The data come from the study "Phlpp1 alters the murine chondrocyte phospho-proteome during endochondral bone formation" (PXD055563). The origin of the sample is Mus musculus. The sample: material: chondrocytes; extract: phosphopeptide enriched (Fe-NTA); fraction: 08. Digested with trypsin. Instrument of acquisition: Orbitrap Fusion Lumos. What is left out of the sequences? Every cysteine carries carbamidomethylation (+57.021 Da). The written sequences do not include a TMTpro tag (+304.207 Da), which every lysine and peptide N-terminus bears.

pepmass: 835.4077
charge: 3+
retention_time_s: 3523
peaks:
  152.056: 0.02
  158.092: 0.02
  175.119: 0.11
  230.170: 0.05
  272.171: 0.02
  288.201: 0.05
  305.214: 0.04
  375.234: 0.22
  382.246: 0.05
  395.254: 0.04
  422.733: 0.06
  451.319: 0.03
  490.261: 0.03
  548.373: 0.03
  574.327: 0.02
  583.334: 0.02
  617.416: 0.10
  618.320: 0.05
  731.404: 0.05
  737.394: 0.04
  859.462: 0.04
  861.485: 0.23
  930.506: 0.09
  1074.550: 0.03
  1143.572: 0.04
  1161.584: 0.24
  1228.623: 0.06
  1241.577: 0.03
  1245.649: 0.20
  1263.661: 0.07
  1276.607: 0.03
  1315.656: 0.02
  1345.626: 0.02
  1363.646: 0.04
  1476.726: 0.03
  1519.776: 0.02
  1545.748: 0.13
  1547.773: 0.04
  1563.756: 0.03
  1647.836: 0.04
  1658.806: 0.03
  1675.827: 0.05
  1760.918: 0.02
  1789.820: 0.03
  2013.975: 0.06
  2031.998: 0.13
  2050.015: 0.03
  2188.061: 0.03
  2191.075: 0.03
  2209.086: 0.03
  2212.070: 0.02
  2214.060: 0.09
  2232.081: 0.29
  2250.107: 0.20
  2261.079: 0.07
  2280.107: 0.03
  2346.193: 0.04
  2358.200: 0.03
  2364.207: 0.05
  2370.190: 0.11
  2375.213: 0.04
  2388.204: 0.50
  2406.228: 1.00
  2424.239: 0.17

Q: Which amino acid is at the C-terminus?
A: R, that is, arginine.

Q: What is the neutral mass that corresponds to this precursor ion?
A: 2503.201 Da. Working: subtract the proton mass 1.00728 from the m/z, then multiply by 3.

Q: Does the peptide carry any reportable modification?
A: Yes. Reportable: phosphorylation on S5.

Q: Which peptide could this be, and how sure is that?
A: RREDS[Phospho]LSDSSQQLQDSLR, 0.95

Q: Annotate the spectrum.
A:
158.09	y1-NH3
175.12	y1
288.20	y2
305.21	whole tag
375.23	y3
422.73	b4-NH3++
490.26	y4
617.42	b2
618.32	y5
731.40	y6
859.46	y7
861.49	b4
930.51	b5-H3PO4
1074.55	y9
1143.57	y10-H2O
1161.58	y10
1245.65	b8-H3PO4
1276.61	y11
1345.63	y12-H2O
1363.65	y12
1476.73	y13
1545.75	y14-H3PO4
1547.77	b11-H3PO4
1675.83	b12-H3PO4
1789.82	y16-H3PO4
2032.00	b15-H3PO4

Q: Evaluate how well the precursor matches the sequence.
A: The calculated m/z equals 835.4069; accordingly, the error equals +1.0 ppm.